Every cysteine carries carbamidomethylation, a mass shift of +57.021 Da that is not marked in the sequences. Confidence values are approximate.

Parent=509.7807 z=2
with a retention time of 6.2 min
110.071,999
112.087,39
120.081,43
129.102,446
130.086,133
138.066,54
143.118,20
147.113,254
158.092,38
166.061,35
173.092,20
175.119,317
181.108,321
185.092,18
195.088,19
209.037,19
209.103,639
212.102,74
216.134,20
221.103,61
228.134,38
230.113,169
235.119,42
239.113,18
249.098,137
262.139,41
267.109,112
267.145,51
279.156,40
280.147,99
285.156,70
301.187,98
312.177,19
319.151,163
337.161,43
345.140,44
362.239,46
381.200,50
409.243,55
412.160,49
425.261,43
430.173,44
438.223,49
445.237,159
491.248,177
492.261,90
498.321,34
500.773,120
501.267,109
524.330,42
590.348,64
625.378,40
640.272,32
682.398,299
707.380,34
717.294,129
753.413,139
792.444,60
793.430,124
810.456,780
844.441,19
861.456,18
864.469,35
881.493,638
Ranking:
1) HAQGTVLHR, firm
Formula: C43H71N17O12; Explained intensity: 60%; From protein: Coronin-7 (CORO7, P57737); Location: 475-483; Species: Homo sapiens; Neutral mass: 1017.547 Da; Residues the ladder does not order: none
Peaks accounted for:
110.071 → immonium H
810.456 → y7+
209.103 → b2+
881.493 → y8+
181.108 → a2+
175.119 → y1+
682.398 → y6+
319.151 → b3-H2O+
793.430 → y7-NH3+
500.773 → prec-H2O++
501.267 → prec-NH3++
792.444 → y7-H2O+
425.261 → y3+
337.161 → b3+
524.330 → y4+
625.378 → y5+
112.087 → immonium R-NH3
158.092 → y1-NH3+
864.469 → y8-NH3+
707.380 → b7+
312.177 → y2+
844.441 → b8+
239.113 → b5-H2O++

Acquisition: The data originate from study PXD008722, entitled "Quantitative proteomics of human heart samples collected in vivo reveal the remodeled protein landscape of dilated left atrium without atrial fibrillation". Species sampled: Homo sapiens. Sample details: material: right atrium biopsy; clinical group: mitral valve regurgitation; fraction: 10. The protein sample was treated with trypsin for digestion. Instrument used: Q Exactive. Fragmentation used: HCD.